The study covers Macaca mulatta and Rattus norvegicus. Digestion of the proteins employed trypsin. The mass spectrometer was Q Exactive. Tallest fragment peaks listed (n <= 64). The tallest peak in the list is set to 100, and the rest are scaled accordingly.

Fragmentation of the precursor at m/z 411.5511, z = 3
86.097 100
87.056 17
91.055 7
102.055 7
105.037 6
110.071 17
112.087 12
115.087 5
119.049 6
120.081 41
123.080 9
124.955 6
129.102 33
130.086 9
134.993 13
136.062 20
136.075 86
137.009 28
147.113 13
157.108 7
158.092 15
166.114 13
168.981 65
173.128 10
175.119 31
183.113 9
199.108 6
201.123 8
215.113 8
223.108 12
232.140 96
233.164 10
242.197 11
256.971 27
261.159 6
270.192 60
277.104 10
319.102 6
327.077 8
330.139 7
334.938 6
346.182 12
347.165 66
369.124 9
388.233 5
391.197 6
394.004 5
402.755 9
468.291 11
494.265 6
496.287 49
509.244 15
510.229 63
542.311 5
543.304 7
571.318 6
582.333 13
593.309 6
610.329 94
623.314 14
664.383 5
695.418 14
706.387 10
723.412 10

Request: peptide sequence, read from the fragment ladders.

From precursor m/z 411.5511 and charge 3+, the neutral mass comes to 1231.631 Da.

Here is the y series, read from the C-terminus and starting from water plus a proton (19.018):
y1 175.119: +156.101 = R
y2 232.140: +57.021 = G
y3 347.165: +115.025 = a mass that would fit D
y4 510.229: +163.064 = Y
y5 623.314: +113.085 = L/I
From the last y ion to the whole peptide (MH+): 609.32 = a gap of unknown composition

From the N-terminus, the b series, with one proton (1.007) as its origin:
b2 270.192: +269.185 = a gap that could be L/I + R
b4 496.287: +226.095 = a gap that could be E + P
b5 610.329: +114.042 = N
b6 723.412: +113.083 = L/I

These singly charged ions give only part of the sequence: [269.185][226.095]NLY[115.025]GR. Read L as L or I.

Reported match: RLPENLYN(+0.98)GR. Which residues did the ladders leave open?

269.185: RL, 269.185 by calculation
226.095: PE, 226.095 by calculation
115.025: N(+0.98), 115.027 by calculation
Total: 1231.631 Da calculated, 1231.631 Da from the precursor.

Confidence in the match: confident, 99%
Annotation:
m/z 175.119: y1+
m/z 232.140: y2+
m/z 347.165: y3+
m/z 510.229: y4+
m/z 623.314: y5+
m/z 270.192: b2+
m/z 496.287: b4+
m/z 610.329: b5+
m/z 723.412: b6+
m/z 157.108: y1-H2O+
m/z 158.092: y1-NH3+
m/z 215.113: y2-NH3+
m/z 330.139: y3-NH3+
m/z 593.309: b5-NH3+
m/z 706.387: b6-NH3+
m/z 242.197: a2+
m/z 468.291: a4+
m/z 582.333: a5+
m/z 695.418: a6+
m/z 391.197: NLY internal
m/z 86.097: imm(L/I)
m/z 87.056: imm(N)
m/z 102.055: imm(E)
m/z 112.087: imm(R-NH3)
m/z 136.075: imm(Y)